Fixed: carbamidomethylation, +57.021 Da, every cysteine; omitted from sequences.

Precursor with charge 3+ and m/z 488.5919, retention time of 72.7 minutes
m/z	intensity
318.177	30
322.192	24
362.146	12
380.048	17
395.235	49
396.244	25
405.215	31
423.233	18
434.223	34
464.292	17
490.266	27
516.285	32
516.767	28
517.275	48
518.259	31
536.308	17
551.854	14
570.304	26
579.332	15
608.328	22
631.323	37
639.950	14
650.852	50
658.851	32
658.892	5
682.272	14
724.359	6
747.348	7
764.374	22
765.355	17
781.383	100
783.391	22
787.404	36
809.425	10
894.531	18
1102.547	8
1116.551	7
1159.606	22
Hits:
- FTLAHIGSFLSDR	99%
Formula: C67H102N18O19
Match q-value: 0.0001
Source protein: Glycosyltransferase Family 4 (SAMN05444388_105171, A0A1M5NYJ2)
Taxon: Flavobacterium johnsoniae
Observed mass: 1462.754 Da
Residues the ladder does not order: L3-H5, S8-F9, L10-R13
Identified fragments: {"y7": 781.383, "y12²⁺": 658.851, "b8-H2O²⁺": 405.215, "y4": 490.266, "b5": 570.304, "y11²⁺": 608.328, "int. TLAH": 423.233, "b8-H2O": 809.425, "y6": 724.359}

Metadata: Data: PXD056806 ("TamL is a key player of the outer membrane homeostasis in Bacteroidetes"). Sampled organism(s): Flavobacterium johnsoniae. Sample conditions: medium: CYE medium. The proteins were cleaved with trypsin. The mass spectrometer was timsTOF Pro.